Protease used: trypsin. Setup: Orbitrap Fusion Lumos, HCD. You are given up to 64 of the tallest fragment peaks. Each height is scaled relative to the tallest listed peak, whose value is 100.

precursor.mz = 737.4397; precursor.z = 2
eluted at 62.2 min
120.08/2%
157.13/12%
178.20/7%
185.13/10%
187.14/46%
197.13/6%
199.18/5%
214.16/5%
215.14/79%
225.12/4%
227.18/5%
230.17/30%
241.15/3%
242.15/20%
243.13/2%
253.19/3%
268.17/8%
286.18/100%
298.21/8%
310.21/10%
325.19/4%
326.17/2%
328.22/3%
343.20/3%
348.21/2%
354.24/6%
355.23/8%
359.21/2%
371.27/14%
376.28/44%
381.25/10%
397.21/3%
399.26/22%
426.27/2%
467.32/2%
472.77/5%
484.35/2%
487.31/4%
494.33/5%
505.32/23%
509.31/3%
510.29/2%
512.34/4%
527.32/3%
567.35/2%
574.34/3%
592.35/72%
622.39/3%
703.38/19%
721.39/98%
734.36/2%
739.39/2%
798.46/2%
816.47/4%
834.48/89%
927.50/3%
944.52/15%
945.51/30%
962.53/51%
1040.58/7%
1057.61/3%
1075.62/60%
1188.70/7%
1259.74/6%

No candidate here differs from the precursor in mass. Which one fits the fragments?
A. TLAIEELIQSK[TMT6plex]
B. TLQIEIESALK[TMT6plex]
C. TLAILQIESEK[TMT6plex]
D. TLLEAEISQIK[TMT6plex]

It's C: TLAILQIESEK[TMT6plex]. Matched b and y ions by option: 7 for A, 4 for B, 13 for C and 5 for D.

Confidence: near certain, 99%
Peak assignments:
376.28,y1
505.32,y2
592.35,y3
721.39,y4
834.48,y5
962.53,y6
1075.62,y7
1188.70,y8
1259.74,y9
215.14,b2
286.18,b3
399.26,b4
512.34,b5
487.31,y2-H2O
574.34,y3-H2O
703.38,y4-H2O
816.47,y5-H2O
944.52,y6-H2O
945.51,y6-NH3
472.77,y6-H2O^2
1057.61,y7-H2O
197.13,b2-H2O
268.17,b3-H2O
381.25,b4-H2O
494.33,b5-H2O
622.39,b6-H2O
187.14,a2
371.27,a4
484.35,a5
157.13,LA-CO internal
185.13,LA internal
199.18,IL-CO internal
214.16,LQ-CO internal
225.12,IE-H2O internal
227.18,IL internal
242.15,LQ internal
243.13,IE internal
298.21,LAI internal
355.23,ILQ internal
426.27,AILQ internal
230.17,whole tag